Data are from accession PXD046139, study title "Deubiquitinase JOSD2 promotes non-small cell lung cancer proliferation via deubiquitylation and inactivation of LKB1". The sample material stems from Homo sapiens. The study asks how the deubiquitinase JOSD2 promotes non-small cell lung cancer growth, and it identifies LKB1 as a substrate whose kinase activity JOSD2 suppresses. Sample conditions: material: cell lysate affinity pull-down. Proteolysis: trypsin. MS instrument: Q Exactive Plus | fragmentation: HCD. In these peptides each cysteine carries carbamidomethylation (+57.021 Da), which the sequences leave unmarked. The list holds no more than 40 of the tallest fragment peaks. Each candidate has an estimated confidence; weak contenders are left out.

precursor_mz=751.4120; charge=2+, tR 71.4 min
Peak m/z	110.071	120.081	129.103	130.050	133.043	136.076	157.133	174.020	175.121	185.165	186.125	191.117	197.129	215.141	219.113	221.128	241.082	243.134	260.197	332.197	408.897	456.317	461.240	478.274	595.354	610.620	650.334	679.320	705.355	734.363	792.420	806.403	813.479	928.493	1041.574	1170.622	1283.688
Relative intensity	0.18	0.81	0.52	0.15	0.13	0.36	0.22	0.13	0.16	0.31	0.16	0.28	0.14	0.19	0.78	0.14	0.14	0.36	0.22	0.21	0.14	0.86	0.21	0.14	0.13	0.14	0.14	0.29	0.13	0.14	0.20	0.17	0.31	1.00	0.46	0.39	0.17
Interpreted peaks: 120.081 imm(F) | 129.103 y(1)-H2O | 191.117 a(2) | 197.129 int(PV) | 215.141 int(IE-CO) | 219.113 b(2) | 243.134 int(IE) | 260.197 y(2) | 332.197 b(3) | 456.317 y(4) | 461.240 b(4) | 813.479 y(7) | 928.493 y(8) | 1041.574 y(9) | 1170.622 y(10) | 1283.688 y(11)
Interpretation: FAIELN(deam)ELDPVLK (confidence 0.98)
Mods: deamidation on N6
Calculated mass: 1500.8076 Da
Intensity explained: 65%
Cleavages seen: 7 of 12
Species: Homo sapiens
Observed mass: 1500.809 Da
Order taken from the database: F1-A2, E7-D9, P10-V11, L12-K13